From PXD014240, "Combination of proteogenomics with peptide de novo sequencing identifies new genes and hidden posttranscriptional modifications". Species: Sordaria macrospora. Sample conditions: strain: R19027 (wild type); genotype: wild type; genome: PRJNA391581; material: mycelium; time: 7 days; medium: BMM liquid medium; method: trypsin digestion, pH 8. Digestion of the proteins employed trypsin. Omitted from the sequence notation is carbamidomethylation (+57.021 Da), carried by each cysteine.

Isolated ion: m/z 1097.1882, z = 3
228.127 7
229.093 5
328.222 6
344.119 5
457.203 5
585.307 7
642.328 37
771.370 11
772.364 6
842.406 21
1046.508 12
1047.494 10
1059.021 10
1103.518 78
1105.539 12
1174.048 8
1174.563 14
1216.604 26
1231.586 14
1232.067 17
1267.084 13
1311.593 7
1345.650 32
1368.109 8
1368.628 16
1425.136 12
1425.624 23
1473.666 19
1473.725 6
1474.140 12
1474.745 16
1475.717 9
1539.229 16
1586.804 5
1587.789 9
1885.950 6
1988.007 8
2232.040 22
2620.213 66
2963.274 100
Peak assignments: 585.307 (y5), 642.328 (y6), 771.370 (y7), 842.406 (y8), 1046.508 (y10), 1103.518 (y11), 1216.604 (y12), 1345.650 (y13), 1473.725 (y14), 1586.804 (y15), 1885.950 (y18), 328.222 (b3), 344.119 (NND internal), 457.203 (INND internal)
Proposed peptide: TLINNDSADDDETGEILKEIGGFAEGGPQQR
Certainty: fairly high, 90%
Monoisotopic mass: 3288.5382 Da | Protein: RRM domain-containing protein (SMACR_01248, A0A8S8ZIP2) | Protein positions: 280-310 | Organism: Sordaria macrospora | Measured neutral mass: 3288.543 Da